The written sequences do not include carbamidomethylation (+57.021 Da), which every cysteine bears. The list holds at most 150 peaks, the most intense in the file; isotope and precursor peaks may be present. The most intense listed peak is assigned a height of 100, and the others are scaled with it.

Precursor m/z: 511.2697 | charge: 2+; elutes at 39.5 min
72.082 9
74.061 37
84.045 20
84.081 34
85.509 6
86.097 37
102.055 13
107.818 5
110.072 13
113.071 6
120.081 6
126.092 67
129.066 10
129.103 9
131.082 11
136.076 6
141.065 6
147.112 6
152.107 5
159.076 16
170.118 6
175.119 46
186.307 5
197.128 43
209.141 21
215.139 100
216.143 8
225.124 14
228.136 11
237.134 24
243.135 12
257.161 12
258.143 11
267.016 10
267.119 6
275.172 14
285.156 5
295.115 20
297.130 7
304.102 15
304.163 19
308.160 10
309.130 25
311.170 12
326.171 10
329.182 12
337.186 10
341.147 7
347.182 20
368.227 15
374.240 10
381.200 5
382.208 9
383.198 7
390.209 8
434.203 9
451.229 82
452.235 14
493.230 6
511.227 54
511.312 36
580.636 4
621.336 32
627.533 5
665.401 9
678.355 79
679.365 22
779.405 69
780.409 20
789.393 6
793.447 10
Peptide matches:
1) ELTGK(ac)FER, probability 99%
Matched intensity: 60%
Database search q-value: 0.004
From protein: Annexin A6 (ANXA6, P08133)
Position in protein: 77-84
Protein's organism: Homo sapiens
Cleavage: one end was not made by the enzyme
Residues whose order the peaks leave open: E1-L2
Annotation:
immonium T	74.061
immonium E-H2O	84.045
immonium L/I	86.097
a1	102.055
immonium F	120.081
immonium K(ac)-NH3	126.092
internal TG-CO	131.082
internal TG-H2O	141.065
internal TG	159.076
y1	175.119
a2	215.139
a2 isotope	216.143
b2-H2O	225.124
internal GK(ac)	228.136
b2	243.135
y2	304.163
y4++	311.170
b3-H2O	326.171
internal TGK(ac)	329.182
y6-H2O++	381.200
b4-H2O	383.198
y6++	390.209
y3-NH3	434.203
y3	451.229
y3 isotope	452.235
y4	621.336
y5	678.355
y5 isotope	679.365
y6	779.405
y6 isotope	780.409

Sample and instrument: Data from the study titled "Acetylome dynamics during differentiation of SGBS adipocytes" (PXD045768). Organism of origin: Homo sapiens. Sample conditions: strain: SGBS; material: differentiating adipocytes (cells); treatment: adipogenic differentiation; extract: acetyl-lysine immunoaffinity enriched peptides. Peptides were produced with trypsin as the protease. The peptides were measured on Q Exactive HF.